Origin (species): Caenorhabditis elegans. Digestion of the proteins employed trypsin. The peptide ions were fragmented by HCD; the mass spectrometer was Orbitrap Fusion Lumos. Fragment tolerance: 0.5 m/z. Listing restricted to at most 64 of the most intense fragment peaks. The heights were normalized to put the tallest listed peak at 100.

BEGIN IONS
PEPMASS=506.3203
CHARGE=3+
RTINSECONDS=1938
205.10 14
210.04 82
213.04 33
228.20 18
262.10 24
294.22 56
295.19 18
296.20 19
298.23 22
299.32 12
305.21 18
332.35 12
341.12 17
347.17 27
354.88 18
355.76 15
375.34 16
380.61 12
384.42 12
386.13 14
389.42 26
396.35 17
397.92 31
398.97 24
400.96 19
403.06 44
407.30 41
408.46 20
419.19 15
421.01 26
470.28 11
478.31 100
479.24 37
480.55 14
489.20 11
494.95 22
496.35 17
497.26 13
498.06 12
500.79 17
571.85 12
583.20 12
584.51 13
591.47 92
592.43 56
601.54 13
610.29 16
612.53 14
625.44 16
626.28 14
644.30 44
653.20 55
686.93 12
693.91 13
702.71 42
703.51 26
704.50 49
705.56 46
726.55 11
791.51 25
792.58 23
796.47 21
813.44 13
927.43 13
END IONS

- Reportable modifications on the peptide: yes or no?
  No reportable modification.

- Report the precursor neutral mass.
  M = (m/z − 1.00728) × 3 = 1515.939 Da.

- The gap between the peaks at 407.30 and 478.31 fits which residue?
  The observed gap, 71.01, agrees with the residue mass of alanine (A), 71.04.

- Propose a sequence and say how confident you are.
  IVKVANTSLIALFK [confident]

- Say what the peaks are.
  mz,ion
213.04,b2
294.22,y2
296.20,y5^2
354.88,b7-H2O^2
396.35,y7^2
407.30,y3
478.31,y4
479.24,y4 iso1
591.47,y5
612.53,b12^2
625.44,b6
653.20,y12^2
702.71,y13^2
704.50,y6
726.55,b7
791.51,y7
813.44,b8